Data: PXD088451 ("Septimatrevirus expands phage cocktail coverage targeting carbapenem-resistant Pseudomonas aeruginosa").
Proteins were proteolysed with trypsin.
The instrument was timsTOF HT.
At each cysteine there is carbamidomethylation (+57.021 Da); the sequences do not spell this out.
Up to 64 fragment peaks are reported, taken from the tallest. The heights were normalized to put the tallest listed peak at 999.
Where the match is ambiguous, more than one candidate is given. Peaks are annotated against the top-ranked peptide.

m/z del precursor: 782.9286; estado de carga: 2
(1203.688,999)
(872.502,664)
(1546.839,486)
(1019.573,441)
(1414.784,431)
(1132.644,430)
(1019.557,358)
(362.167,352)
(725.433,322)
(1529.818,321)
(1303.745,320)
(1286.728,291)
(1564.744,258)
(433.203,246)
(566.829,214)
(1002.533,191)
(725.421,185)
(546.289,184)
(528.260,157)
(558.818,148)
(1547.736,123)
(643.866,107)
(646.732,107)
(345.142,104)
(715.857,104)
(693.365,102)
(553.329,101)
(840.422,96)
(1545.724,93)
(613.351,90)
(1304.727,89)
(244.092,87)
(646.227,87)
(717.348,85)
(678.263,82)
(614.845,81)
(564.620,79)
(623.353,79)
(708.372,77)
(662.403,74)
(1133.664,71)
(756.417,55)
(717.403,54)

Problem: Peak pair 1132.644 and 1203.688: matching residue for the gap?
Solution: They sit 71.044 apart, and that matches alanine (A) (residue mass 71.037).

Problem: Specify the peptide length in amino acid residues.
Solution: It has 13 residues.

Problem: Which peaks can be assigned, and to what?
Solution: 362.167 = y3+ +TQN; 433.203 = y4+ +A; 546.289 = y5+ +I; 693.365 = y6+ +F; 840.422 = y7+ +F; 725.433 = b6+; 872.502 = b7+ +F; 1019.573 = b8+ +F; 1132.644 = b9+ +I; 566.829 = b9++; 1203.688 = b10+ +A; 1304.727 = b11+ +T; 244.092 = y2-NH3+; 345.142 = y3-NH3+; 1002.533 = b8-NH3+; 1286.728 = b11-H2O+; 643.866 = b11-H2O++; 1414.784 = b12-H2O+

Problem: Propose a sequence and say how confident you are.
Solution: KIQNQLFFIATQN
Estimated confidence: 0.99
Close rivals: none

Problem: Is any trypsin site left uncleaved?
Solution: Missed after K1; count 1.

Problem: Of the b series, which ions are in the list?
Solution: b6, b7, b8, b9, b10 and b11.

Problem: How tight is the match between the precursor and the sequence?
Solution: We calculate m/z 782.9277, so the error is +1.1 ppm.

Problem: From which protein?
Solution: Tail fiber protein (A0A6M4B7C7, Pseudomonas phage), residues 79 to 91.